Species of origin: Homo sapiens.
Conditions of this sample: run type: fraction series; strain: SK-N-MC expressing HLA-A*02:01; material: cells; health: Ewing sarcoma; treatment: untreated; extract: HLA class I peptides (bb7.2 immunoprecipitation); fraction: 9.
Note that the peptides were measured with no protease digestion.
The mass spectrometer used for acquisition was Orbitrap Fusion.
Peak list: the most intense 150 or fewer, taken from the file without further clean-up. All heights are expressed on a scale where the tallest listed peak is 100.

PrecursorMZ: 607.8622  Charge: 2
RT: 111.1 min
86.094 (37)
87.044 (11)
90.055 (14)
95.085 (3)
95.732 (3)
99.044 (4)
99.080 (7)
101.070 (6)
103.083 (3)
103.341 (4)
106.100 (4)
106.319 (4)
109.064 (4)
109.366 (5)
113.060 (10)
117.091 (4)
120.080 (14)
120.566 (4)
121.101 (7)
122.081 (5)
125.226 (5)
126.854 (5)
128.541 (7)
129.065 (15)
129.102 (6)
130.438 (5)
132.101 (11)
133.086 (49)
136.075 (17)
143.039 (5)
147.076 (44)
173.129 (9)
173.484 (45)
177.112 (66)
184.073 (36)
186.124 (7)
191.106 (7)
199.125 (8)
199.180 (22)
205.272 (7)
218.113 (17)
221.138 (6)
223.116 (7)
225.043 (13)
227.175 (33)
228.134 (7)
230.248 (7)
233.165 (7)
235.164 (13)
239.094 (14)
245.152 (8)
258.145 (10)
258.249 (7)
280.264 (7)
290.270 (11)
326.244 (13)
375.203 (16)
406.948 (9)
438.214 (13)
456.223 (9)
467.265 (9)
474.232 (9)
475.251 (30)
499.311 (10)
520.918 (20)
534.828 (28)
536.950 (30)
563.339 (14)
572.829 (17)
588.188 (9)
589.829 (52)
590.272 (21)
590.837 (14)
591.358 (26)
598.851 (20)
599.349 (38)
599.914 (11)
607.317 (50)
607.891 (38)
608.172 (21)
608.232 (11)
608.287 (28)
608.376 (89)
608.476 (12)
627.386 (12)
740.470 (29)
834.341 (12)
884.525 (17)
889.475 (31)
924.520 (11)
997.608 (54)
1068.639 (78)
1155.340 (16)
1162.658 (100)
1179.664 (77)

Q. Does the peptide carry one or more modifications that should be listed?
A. No, none.

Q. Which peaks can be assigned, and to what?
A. 90.055 = y(1), 147.076 = y(2), 218.113 = y(3), 475.251 = y(6), 889.475 = y(10), 227.175 = b(2), 326.244 = b(3), 627.386 = b(6), 740.470 = b(7), 884.525 = b(9), 997.608 = b(10), 1068.639 = b(11), 129.065 = y(2)-H2O, 199.180 = a(2), 598.851 = p-H2O(2+), 599.349 = p-NH3(2+), 258.145 = int LSG, 86.094 = imm(L/I), 120.080 = imm(F)

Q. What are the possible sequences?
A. LLVGPFLSGLAGA
Estimated confidence: confident, 99%

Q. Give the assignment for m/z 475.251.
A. m/z 475.251 = y(6); the last 6 residues (SGLAGA), charge 1+.

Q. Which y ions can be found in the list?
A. y1, y2, y3, y6 and y10.